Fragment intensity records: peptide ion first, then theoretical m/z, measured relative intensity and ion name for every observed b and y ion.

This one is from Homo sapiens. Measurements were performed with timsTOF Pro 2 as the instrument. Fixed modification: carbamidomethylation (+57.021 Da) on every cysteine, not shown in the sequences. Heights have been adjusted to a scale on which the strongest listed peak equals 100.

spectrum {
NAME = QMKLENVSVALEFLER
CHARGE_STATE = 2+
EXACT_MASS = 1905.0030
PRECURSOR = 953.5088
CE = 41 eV
#         m/z (Th)  height    assignment
1         501.285   100       b4
2         564.314   28        y4
3         630.328   54        b5
4         693.357   29        y5
5         806.441   13        y6
6         843.439   71        b7
7         877.478   38        y7
8         1029.540  36        b9
9         1063.578  74        y9
10        1213.661  33        b11
11        1276.690  15        y11
12        1405.732  51        y12
13        1646.911  85        y14
}

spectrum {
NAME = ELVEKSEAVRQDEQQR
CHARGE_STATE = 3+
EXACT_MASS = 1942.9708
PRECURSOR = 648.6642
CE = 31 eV
#         m/z (Th)  height    assignment
1         431.236   34        y3
2         560.279   18        y4
3         629.810   100       y10^2+
4         673.326   52        y11^2+
5         737.374   73        y12^2+
6         801.895   77        y13^2+
}

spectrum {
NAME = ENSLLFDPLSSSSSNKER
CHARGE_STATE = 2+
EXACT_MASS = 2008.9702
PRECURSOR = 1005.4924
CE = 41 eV
#         m/z (Th)  height    assignment
1         331.125   71        b3
2         444.209   21        b4
3         557.293   87        b5
4         704.361   14        b6
5         720.363   100       y6
6         819.388   16        b7
7         894.428   30        y8
8         1094.544  33        y10
9         1191.596  71        y11
10        1306.623  83        y12
11        1453.692  31        y13
12        1566.776  14        y14
13        1679.860  53        y15
}